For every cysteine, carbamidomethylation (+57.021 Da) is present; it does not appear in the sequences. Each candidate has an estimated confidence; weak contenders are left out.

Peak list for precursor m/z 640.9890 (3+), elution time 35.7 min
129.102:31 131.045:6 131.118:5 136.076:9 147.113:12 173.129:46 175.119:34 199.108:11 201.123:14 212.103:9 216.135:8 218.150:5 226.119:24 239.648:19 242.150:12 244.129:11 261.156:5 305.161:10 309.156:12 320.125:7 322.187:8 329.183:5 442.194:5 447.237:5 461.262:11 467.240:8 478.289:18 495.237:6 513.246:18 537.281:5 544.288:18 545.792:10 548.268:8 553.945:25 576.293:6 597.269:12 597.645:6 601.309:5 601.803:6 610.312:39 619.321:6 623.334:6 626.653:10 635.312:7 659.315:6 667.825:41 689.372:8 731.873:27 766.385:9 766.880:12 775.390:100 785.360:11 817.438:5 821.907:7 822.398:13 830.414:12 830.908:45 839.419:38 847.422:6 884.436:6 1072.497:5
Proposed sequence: (carb)-SLQSKDEQQQLDFRR 0.99
Formula: C79H129N27O29; Error: +0.1 ppm; Protein: Inactive tyrosine-protein kinase 7 (PTK7, Q13308); Location: 831-845; Taxon: Homo sapiens; Residues the ladder does not order: Q8-D12, F13-R14
What each peak is: 175.119 y1 +R, 478.289 y3 +FR, 239.648 y3²⁺, 545.792 y8²⁺, 610.312 y9²⁺ +E, 667.825 y10²⁺ +D, 731.873 y11²⁺ +K, 775.390 y12²⁺ +S, 839.419 y13²⁺ +Q, 597.645 y14³⁺ +L, 131.045 b1 +(carb)-S, 244.129 b2 +L, 461.262 y3-NH3, 576.293 y4-NH3, 689.372 y5-NH3, 817.438 y6-NH3, 537.281 y8-NH3²⁺, 601.309 y9-H2O²⁺, 601.803 y9-NH3²⁺, 659.315 y10-NH3²⁺, 766.385 y12-H2O²⁺, 766.880 y12-NH3²⁺, 830.414 y13-H2O²⁺, 830.908 y13-NH3²⁺, 226.119 b2-H2O, 442.194 b4-NH3, 216.135 a2, 635.312 precursor-NH3³⁺, 242.150 int LQ, 329.183 int LQS

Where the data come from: Organism(s): Homo sapiens. Recorded for this sample: clinical group: histologically normal; time: fetal; material: ovary; extract: basic reversed-phase peptide fractionation; method: basic reversed-phase fractionation, LTQ Orbitrap Elite; fraction: 16. enzyme=trypsin. Method used for fragmentation: HCD.